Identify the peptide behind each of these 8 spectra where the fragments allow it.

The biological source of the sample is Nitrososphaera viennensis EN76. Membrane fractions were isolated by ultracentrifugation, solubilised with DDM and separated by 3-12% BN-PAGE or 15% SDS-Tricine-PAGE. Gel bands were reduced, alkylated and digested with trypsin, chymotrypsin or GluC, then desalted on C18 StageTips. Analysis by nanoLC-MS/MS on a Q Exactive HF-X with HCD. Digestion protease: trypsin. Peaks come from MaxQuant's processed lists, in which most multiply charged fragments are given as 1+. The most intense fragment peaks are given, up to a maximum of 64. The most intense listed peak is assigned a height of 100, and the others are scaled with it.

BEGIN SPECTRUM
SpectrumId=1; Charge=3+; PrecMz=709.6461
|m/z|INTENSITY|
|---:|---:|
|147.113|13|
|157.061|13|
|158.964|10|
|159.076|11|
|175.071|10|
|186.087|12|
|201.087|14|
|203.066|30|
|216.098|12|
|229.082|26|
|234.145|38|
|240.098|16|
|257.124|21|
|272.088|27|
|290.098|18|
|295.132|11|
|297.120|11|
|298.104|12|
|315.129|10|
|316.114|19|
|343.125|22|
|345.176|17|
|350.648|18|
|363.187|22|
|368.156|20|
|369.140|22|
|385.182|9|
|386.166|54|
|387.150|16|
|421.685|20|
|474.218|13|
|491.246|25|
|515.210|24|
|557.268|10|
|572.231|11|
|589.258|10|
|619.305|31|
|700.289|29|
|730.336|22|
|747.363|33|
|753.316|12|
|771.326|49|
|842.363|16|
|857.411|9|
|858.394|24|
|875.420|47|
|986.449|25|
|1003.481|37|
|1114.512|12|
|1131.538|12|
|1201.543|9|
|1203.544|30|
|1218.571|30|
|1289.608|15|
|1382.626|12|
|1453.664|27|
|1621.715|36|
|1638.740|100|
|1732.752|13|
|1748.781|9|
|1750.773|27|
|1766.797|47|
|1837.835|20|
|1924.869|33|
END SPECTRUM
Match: none found

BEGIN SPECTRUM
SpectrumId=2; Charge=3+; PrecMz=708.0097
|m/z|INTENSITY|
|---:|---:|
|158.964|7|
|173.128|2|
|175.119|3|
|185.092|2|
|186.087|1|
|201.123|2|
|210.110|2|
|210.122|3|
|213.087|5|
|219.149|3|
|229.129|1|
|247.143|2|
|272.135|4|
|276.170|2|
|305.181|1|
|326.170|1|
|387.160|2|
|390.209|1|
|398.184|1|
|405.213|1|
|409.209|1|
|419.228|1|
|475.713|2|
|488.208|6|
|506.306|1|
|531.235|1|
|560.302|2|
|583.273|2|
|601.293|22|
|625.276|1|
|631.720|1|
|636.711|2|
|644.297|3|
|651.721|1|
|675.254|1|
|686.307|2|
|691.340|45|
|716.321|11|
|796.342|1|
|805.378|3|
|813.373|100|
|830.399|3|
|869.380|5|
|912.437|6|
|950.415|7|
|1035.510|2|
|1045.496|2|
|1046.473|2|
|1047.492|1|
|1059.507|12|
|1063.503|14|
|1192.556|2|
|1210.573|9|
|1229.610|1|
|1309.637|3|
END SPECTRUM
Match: FKETGDNTGIFVPDITDN[Ammonia-loss]R
Estimated probability: 0.75
Not ruled out: another sequence or form (0.25)
Interpreted peaks: [(813.373, "y7"), (601.293, "y5"), (1063.503, "b10"), (1059.507, "y9"), (716.321, "y6"), (1210.573, "b11"), (950.415, "b9"), (912.437, "y8"), (488.208, "y4"), (213.087, "int PD"), (272.135, "y2"), (219.149, "int FV-CO"), (1309.637, "b12"), (175.119, "y1"), (1035.510, "a10"), (276.170, "b2"), (1045.496, "b10-H2O"), (185.092, "int PD-CO"), (247.143, "int FV"), (387.160, "y3"), (475.713, "b9++"), (1046.473, "b10-NH3"), (1192.556, "b11-H2O"), (326.170, "int PDI"), (398.184, "y7-H2O++"), (405.213, "b3"), (796.342, "y7-NH3"), (419.228, "int TGIF"), (1229.610, "y11")]

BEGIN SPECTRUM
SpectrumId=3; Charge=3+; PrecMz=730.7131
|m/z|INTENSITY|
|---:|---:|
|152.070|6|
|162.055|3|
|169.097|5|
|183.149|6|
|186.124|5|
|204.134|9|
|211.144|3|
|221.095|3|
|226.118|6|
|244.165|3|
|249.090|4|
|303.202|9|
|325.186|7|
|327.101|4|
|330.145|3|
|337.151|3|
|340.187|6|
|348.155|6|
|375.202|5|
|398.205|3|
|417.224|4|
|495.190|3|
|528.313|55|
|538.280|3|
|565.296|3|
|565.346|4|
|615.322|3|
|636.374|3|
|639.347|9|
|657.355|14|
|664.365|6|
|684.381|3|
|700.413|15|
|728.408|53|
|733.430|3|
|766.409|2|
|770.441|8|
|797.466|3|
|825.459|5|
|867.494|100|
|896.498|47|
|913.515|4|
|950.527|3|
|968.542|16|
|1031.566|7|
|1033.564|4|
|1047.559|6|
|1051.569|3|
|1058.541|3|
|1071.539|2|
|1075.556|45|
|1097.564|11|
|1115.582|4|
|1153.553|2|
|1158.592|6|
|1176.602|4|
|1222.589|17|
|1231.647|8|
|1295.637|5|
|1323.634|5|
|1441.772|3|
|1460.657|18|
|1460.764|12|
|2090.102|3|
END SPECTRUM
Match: no reliable match

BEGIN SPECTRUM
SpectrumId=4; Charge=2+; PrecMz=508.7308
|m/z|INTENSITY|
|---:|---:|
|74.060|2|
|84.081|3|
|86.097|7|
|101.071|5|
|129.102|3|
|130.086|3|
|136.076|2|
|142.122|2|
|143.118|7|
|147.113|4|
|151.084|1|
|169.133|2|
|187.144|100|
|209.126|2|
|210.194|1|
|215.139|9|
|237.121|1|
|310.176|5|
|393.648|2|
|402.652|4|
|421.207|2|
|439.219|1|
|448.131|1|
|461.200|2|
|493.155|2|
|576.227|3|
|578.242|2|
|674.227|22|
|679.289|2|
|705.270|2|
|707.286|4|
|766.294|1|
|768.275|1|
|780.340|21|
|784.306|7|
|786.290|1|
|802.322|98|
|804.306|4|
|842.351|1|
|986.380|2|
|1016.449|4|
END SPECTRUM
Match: TIPEDEYK, carrying a sodium ion in place of a proton (+21.982 Da) at an undetermined site
Estimated probability: 0.90
Interpreted peaks: [(187.144, "a2"), (802.322, "y6"), (215.139, "b2"), (784.306, "y6-H2O"), (86.097, "Imm-L/I"), (310.176, "y2"), (147.113, "y1"), (1016.449, "prec"), (707.286, "b6"), (576.227, "y4"), (84.081, "Imm-K-NH3"), (129.102, "y1-H2O"), (130.086, "y1-NH3"), (421.207, "y3-H2O"), (705.270, "y5"), (578.242, "b5"), (679.289, "a6"), (136.076, "Imm-Y"), (74.060, "a1"), (493.155, "int PED[Cation:Na]E"), (439.219, "y3")]

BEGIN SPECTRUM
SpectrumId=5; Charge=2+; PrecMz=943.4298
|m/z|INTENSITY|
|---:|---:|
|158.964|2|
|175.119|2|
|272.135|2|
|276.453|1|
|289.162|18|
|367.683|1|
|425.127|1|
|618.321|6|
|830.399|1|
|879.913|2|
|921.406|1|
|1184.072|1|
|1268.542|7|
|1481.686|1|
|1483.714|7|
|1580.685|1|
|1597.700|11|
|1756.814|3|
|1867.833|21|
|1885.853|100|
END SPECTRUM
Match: ETGDNTGIFVPDITDNR plus a sodium ion in place of a proton (+21.982 Da), site not determined
Estimated probability: 0.40
Not ruled out: another sequence or form (0.60)
Interpreted peaks: [(1885.853, "prec"), (289.162, "y2"), (1597.700, "b15"), (1268.542, "b12"), (618.321, "y5"), (1756.814, "y16"), (175.119, "y1"), (272.135, "y2-NH3"), (425.127, "b4"), (1580.685, "b15-NH3"), (830.399, "y7")]

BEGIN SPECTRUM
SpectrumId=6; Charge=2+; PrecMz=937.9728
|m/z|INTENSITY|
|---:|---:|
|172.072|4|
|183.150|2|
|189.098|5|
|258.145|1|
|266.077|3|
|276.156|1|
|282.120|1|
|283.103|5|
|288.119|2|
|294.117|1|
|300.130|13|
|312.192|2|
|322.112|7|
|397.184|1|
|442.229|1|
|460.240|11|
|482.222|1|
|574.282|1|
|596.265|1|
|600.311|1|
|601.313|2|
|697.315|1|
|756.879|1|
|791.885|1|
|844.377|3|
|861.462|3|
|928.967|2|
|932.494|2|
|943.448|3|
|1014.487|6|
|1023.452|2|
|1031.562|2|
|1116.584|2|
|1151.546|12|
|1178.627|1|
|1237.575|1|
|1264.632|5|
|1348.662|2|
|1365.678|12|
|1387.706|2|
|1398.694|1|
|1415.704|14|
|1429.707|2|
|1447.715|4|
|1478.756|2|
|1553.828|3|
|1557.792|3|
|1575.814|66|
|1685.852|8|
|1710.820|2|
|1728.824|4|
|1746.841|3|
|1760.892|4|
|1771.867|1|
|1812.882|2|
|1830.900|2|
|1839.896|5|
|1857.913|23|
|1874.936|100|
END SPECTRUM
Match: none found

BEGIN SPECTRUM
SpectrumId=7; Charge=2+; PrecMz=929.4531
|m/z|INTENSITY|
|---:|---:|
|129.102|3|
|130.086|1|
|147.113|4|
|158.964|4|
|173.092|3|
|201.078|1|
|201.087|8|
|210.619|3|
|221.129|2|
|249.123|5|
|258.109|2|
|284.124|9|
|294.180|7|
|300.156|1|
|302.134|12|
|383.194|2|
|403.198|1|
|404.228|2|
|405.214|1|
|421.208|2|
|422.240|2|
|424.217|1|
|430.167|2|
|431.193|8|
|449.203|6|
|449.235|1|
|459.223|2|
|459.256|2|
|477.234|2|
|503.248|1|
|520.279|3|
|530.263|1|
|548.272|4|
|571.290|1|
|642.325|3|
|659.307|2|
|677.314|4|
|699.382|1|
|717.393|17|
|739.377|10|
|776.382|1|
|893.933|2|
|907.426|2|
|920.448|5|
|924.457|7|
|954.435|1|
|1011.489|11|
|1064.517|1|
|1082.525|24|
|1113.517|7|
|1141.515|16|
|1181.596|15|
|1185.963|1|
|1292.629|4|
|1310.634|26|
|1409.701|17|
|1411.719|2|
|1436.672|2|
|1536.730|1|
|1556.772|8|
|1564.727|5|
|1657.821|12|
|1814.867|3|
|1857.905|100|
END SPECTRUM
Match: no reliable match

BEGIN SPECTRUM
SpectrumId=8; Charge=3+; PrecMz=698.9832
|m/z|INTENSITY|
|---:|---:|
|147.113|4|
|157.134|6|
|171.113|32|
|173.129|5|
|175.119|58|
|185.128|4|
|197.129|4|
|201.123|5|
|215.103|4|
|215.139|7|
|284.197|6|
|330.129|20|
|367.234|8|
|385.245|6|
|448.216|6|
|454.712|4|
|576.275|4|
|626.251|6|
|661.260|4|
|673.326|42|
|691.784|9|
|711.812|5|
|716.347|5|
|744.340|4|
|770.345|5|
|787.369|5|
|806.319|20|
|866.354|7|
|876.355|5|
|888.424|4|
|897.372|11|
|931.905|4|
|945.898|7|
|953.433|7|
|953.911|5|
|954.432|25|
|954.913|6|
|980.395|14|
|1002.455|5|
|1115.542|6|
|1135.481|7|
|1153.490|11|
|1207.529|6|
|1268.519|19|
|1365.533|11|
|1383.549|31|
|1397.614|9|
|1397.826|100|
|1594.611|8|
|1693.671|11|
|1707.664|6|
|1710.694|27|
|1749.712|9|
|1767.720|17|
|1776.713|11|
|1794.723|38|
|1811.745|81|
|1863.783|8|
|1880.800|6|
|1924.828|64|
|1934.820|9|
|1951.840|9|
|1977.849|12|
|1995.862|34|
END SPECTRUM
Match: VAITVNDNDLNTNPQGTDR plus a calcium ion in place of two protons (+37.947 Da), site not determined
Estimated probability: 0.90
Interpreted peaks: [(1811.745, "y16"), (1924.828, "y17"), (175.119, "y1"), (673.326, "y6"), (1794.723, "y16-NH3"), (1995.862, "y18"), (171.113, "b2"), (1710.694, "y15"), (806.319, "y14++"), (1268.519, "y11"), (980.395, "b9"), (1977.849, "y18-H2O"), (1365.533, "y12-NH3"), (1693.671, "y15-NH3"), (897.372, "y16-H2O++"), (691.784, "y12++"), (367.234, "b4-H2O"), (1594.611, "y14-NH3"), (215.139, "int IT"), (157.134, "int AI-CO"), (626.251, "y11-NH3++"), (385.245, "b4"), (284.197, "b3"), (1207.529, "b11"), (448.216, "y4"), (1115.542, "y10"), (787.369, "y7"), (201.123, "int TV"), (1002.455, "y9"), (173.129, "int TV-CO"), (953.911, "y17-H2O++"), (770.345, "y7-NH3"), (888.424, "y8"), (576.275, "y5"), (197.129, "int IT-H2O"), (185.128, "int AI")]